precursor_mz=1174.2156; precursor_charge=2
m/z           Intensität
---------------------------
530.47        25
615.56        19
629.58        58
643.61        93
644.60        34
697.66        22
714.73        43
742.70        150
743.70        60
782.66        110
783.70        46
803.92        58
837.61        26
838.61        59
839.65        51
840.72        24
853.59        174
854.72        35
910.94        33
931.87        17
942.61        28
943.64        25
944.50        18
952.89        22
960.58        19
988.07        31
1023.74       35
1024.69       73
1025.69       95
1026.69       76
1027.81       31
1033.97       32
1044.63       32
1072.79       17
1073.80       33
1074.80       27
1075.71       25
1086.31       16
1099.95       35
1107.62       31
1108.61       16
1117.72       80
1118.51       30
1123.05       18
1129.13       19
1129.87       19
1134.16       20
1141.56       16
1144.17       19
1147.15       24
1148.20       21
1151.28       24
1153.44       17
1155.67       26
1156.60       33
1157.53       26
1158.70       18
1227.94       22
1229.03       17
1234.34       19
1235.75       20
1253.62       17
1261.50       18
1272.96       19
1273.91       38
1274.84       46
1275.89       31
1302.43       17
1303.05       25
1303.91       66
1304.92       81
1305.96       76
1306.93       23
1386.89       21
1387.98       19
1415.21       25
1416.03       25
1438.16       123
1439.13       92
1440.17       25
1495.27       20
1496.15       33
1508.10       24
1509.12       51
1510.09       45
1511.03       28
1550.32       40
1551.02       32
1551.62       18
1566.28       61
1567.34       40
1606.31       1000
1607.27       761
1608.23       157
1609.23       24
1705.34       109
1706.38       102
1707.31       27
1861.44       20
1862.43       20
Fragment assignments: 643.61 is b6; 644.60 is b6 isotope; 714.73 is a7; 742.70 is b7; 743.70 is b7 isotope; 782.66 is y7; 783.70 is y7 isotope; 853.59 is y8; 854.72 is y8 isotope; 910.94 is b9; 952.89 is y9; 1099.95 is y10; 1227.94 is y11; 1229.03 is y11 isotope; 1438.16 is y13; 1439.13 is y13 isotope; 1495.27 is b14; 1509.12 is y14; 1510.09 is y14 isotope; 1566.28 is b15; 1567.34 is b15 isotope; 1606.31 is y15; 1607.27 is y15 isotope; 1705.34 is y16; 1706.38 is y16 isotope; 1861.44 is y18
Assignment: FILLGVVPAPLQFVAPNILLGR
Assignment confidence: confident, 99%
PTMs: none | Monoisotopic mass: 2346.4191 Da | Mass error: -1.1 ppm | Share of listed intensity explained: 57% | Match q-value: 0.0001 | Protein match: Enoyl reductase (ER) domain-containing protein (SELMODRAFT_187673, D8TEG6) | Residues the ladder does not order: F1-L4, G5-V6, P10-L11, P16-R22

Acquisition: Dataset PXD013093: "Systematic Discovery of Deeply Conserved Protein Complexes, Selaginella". The sample is from Selaginella moellendorffii. Recorded for this sample: run type: fraction series; material: green tissue; extract: native protein extract, size exclusion chromatography; fraction: SEC fraction 26. Enzymatic digestion was performed using trypsin. Data were collected on Orbitrap Fusion Lumos. MS2 resolution: low (0.5 m/z tolerance).